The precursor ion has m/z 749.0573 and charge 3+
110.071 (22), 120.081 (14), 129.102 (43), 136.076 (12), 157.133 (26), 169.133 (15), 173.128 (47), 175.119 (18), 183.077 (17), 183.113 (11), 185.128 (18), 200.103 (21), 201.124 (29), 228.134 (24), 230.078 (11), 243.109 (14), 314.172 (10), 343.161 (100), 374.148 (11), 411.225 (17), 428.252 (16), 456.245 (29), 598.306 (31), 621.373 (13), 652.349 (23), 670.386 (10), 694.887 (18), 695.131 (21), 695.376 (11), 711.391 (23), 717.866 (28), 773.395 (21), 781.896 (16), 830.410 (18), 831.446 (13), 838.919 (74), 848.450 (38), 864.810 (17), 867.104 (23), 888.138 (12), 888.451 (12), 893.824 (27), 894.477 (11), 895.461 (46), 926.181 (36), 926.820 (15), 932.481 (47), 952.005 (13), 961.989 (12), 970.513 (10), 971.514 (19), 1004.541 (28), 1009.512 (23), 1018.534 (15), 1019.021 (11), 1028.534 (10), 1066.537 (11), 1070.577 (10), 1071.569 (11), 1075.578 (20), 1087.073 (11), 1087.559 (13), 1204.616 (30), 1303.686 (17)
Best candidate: INDLINQMVEAGVHLGHQTR, probability 0.99
Molecular formula: C95H157N31O30S
Error: +3.0 ppm
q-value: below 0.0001
Neutral mass: 2244.150 Da
Order not fixed by the main ion series: G12-V13, G16-T19
Identified fragments: 175.119 [y1], 598.306 [y5], 711.391 [y6], 848.450 [y7], 1004.541 [y9], 1075.578 [y10], 1204.616 [y11], 1303.686 [y12], 652.349 [y12++], 717.866 [y13++], 781.896 [y14++], 838.919 [y15++], 895.461 [y16++], 952.005 [y17++], 1009.512 [y18++], 1066.537 [y19++], 228.134 [b2], 343.161 [b3], 456.245 [b4], 830.410 [y15-NH3++], 428.252 [a4], 230.078 [internal-ND], 243.109 [internal-NQ], 374.148 [internal-NQM], 110.071 [Imm-H]

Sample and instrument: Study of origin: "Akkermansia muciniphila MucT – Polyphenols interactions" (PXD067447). Sample species: Akkermansia muciniphila ATCC BAA-835. The proteins were cleaved with trypsin. The spectra come from Orbitrap Exploris 480, and fragmentation was by HCD.